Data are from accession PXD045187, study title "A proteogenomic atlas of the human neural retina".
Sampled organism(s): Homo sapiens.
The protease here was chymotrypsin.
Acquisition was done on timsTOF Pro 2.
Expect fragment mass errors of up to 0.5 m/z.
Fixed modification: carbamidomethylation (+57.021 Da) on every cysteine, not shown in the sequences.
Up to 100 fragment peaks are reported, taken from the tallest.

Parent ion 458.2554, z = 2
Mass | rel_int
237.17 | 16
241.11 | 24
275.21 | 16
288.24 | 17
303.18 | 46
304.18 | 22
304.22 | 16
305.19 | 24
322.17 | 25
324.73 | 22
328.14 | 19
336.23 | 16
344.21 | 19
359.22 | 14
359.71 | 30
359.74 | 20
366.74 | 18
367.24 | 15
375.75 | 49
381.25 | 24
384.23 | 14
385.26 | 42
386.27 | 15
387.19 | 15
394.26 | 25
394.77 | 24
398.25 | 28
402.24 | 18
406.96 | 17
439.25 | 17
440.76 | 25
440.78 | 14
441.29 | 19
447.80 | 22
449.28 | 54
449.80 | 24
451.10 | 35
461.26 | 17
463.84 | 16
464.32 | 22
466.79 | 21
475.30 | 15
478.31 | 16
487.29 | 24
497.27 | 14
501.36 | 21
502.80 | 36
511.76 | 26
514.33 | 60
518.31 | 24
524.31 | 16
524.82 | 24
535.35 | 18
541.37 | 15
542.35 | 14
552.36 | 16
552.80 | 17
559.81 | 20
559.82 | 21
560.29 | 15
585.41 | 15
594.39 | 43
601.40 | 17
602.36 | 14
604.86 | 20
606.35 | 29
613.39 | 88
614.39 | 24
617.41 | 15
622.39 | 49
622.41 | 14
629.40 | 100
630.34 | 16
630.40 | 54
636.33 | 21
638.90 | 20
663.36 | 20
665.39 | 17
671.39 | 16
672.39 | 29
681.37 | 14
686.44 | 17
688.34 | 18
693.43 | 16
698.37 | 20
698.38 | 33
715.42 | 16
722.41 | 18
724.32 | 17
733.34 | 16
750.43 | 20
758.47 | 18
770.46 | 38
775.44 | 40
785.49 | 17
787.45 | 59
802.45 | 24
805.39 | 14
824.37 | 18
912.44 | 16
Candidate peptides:
1) GASAKVVHF - 0.99
Mods: none | Elemental formula: C42H66N12O11 | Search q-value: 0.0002 | Source protein: Glycogenin-1 (GYG1, P46976) | Position in protein: 205-213 | Taxon: Homo sapiens | Residues the ladder does not order: G1-A2, S3-A4
Fragment assignments: 303.18 y2+; 402.24 y3+; 501.36 y4+; 629.40 y5+; 787.45 y7+; 514.33 b6+; 613.39 b7+; 750.43 b8+; 375.75 b8++; 384.23 y3-H2O+; 398.25 b5-NH3+; 497.27 b6-NH3+; 449.28 p-H2O++; 614.39 b7+ 13C; 630.34 y5+ 13C